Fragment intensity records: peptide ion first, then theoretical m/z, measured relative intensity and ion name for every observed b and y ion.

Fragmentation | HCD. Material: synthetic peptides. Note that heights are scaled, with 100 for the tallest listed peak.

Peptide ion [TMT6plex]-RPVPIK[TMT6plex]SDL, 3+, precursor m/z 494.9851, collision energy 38
132.102 4 y1
193.639 5 b1²⁺
242.166 2 b2²⁺
247.129 3 y2
291.700 7 b3²⁺
334.161 1 y3
340.226 8 b4²⁺
386.271 6 b1
396.768 4 b5²⁺
451.281 100 y6²⁺
575.397 5 b6²⁺
582.393 5 b3
676.427 2 b8²⁺
691.419 15 y4
792.529 3 b5
804.503 4 y5
901.556 15 y6
1097.677 2 y8

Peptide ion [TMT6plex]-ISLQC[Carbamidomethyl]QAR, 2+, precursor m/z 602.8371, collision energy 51
175.119 74 y1
246.156 15 y2
343.254 44 b1
374.215 7 y3
430.286 100 b2
534.245 8 y4
543.370 48 b3
662.304 4 y5
671.429 25 b4
775.388 3 y6
831.460 2 b5
862.420 6 y7

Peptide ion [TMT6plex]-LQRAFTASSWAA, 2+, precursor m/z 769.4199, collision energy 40
161.092 38 y2
343.254 49 b1
347.171 8 y3
471.313 28 b2
473.787 34 b6²⁺
509.306 41 b7²⁺
552.822 96 b8²⁺
596.338 100 b9²⁺
627.414 23 b3
689.377 37 b10²⁺
1017.604 13 b7
1104.636 21 b8
1191.668 62 b9

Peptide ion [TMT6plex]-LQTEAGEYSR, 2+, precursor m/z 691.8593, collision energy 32
175.119 80 y1
262.151 12 y2
343.254 100 b1
425.214 84 y3
471.313 56 b2
554.257 3 y4
572.361 21 b3
611.278 16 y5
682.315 72 y6
701.403 66 b4
772.440 32 b5
811.358 18 y7
829.462 31 b6
912.406 38 y8
958.504 100 b7
1040.464 64 y9
1121.568 25 b8
1208.600 23 b9

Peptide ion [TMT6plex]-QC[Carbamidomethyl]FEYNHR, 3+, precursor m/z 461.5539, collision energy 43
120.081 100 imm. F
175.119 97 y1
295.146 13 y4²⁺
312.178 18 y2
358.229 62 b1
426.221 19 y3
518.259 63 b2
589.284 23 y4
665.328 9 b3
718.327 11 y5
794.370 5 b4

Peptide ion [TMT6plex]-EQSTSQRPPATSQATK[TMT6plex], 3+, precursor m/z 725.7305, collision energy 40
359.213 80 b1
376.276 73 y1
477.323 49 y2
487.271 41 b2
523.775 41 b7²⁺
548.361 49 y3
565.324 61 y9²⁺
574.303 29 b3
675.351 46 b4
707.404 10 y11²⁺
762.383 29 b5
763.451 46 y5
801.444 12 y13²⁺
814.416 22 b13²⁺
844.960 17 y14²⁺
849.934 15 b14²⁺
864.499 44 y6
890.442 59 b6
900.458 22 b15²⁺
908.989 41 y15²⁺
935.536 15 y7
1032.589 46 y8
1046.543 20 b7
1129.641 100 y9

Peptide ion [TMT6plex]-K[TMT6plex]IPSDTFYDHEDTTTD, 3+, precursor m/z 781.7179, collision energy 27
235.092 17 y2
294.218 8 b1²⁺
336.140 5 y3
350.760 34 b2²⁺
437.188 2 y4
442.802 2 b4²⁺
500.316 61 b5²⁺
550.839 8 b6²⁺
552.215 2 y5
587.428 5 b1
624.374 19 b7²⁺
681.257 3 y6
700.512 7 b2
705.905 15 b8²⁺
763.419 100 b9²⁺
831.948 24 b10²⁺
896.470 12 b11²⁺
953.983 15 b12²⁺
1004.507 5 b13²⁺
1344.523 3 y11
1525.830 2 b9

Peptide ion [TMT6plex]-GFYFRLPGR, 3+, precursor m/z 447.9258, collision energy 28
165.100 14 y3²⁺
175.119 38 y1
221.642 5 y4²⁺
232.140 5 y2
287.192 5 b1
299.693 5 y5²⁺
329.193 80 y3
373.227 4 y6²⁺
434.260 52 b2
442.277 63 y4
450.750 100 b5²⁺
454.759 4 y7²⁺
507.292 36 b6²⁺
528.293 5 y8²⁺
584.329 65 b8²⁺
597.323 58 b3
744.392 11 b4

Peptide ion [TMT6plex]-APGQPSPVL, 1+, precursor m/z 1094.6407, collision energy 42
231.170 7 y2
301.207 100 b1
328.223 25 y3
398.260 9 b2
415.255 5 y4
455.282 26 b3
512.308 3 y5
583.340 24 b4
767.425 1 b6

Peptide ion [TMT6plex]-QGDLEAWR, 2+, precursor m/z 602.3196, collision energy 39
175.119 96 y1
358.229 28 b1
361.198 11 y2
415.250 6 b2
432.235 54 y3
530.277 100 b3
561.278 5 y4
643.361 32 b4
674.362 75 y5
772.404 73 b5
789.389 3 y6
843.441 50 b6
846.410 20 y7

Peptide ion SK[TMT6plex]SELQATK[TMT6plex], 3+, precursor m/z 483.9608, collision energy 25
239.165 6 y2²⁺
266.668 1 b3²⁺
274.684 2 y3²⁺
331.190 12 b4²⁺
338.713 8 y4²⁺
376.276 39 y1
387.732 22 b5²⁺
395.255 7 y5²⁺
445.297 23 b2
451.761 17 b6²⁺
477.323 73 y2
487.279 17 b7²⁺
532.329 11 b3
537.803 3 b8²⁺
548.361 100 y3
661.372 61 b4
676.419 39 y4
774.456 30 b5
789.503 4 y5
902.514 5 b6

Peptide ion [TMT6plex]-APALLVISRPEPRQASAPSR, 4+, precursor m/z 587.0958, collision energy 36
175.119 9 y1
301.207 9 b1
359.204 2 y3
430.241 1 y4
469.297 7 b3
485.265 100 y9²⁺
517.273 3 y5
544.005 4 b13³⁺
575.879 5 b9²⁺
582.381 15 b4
588.310 4 y6
598.313 8 y11²⁺
624.406 2 b10²⁺
626.362 1 y17³⁺
639.381 1 b16³⁺
663.060 6 b17³⁺
682.392 13 y19³⁺
688.927 67 b11²⁺
695.465 11 b5
716.369 6 y7
719.879 1 y13²⁺
724.421 8 b19³⁺
776.421 1 y14²⁺
794.534 5 b6
825.955 2 y15²⁺